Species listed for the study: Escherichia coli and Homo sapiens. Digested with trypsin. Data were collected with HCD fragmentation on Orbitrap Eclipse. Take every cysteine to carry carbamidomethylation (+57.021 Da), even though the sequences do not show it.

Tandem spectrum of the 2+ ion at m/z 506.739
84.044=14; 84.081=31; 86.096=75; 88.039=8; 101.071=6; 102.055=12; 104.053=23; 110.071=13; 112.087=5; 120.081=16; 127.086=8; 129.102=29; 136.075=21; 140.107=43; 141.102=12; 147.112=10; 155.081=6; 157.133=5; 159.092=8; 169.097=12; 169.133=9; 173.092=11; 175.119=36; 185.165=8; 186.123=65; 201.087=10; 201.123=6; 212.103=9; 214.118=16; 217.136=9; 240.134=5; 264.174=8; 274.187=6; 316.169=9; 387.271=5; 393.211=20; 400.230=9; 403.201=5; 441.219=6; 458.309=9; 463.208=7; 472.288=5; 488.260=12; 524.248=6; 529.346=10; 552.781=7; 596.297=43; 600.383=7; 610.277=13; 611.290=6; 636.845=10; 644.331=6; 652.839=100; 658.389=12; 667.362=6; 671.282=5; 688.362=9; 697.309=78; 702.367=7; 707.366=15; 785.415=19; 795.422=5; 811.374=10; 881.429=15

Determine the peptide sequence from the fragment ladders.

The 2+ precursor ion, m/z 506.739, has neutral mass 1011.463 Da.

y series, read from the C-terminus, beginning at water plus a proton (19.018):
y1 175.119: +156.101 = R
y3 463.208: +288.089 = possibly C(+57.02) + Q
y4 610.277: +147.069 = F
y5 697.309: +87.032 = S
y? 881.429: +184.120 = possibly A + L/I
From the last y ion up to MH+: 131.04 = M

b-ion ladder, read starting at the N-terminus, from a single proton (1.007):
b? 316.169: +315.162 = an unresolved gap
b? 403.201: +87.032 = S

Together the steps give M[184.120]SF[288.089]R, with each open stretch written as its mass.

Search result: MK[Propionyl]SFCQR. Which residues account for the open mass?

K[Propionyl] accounts for the 184.120 gap (calc. 184.121).
C[Carbamidomethyl]Q accounts for the 288.089 gap (calc. 288.089).
Calculated mass 1011.463 Da; observed 1011.463 Da.

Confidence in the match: 90%
Peaks accounted for: 175.119: y1, 463.208: y3, 610.277: y4, 697.309: y5, 881.429: y6, 441.219: y6++, 316.169: b2, 403.201: b3, 84.044: immonium Q-NH3, 101.071: immonium Q, 104.053: immonium M, 112.087: immonium R-NH3, 120.081: immonium F